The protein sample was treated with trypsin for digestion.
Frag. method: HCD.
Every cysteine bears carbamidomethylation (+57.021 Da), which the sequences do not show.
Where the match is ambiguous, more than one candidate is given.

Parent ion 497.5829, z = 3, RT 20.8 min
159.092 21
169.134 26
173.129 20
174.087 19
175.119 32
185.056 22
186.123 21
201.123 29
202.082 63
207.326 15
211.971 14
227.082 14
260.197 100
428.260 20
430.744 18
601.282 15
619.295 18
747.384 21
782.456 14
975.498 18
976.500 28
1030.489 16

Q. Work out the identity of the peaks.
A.
260.197: y2 +IK
619.295: y5 +DED
747.384: y6 +K
430.744: y7++ +L
975.498: y8 +D
202.082: b2 +SN
601.282: y5-H2O
185.056: b2-NH3
174.087: a2
173.129: SI-CO internal
201.123: SI internal

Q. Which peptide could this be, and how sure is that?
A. SNNSIDLKDEDIK
Conf.: high
Alternatives: none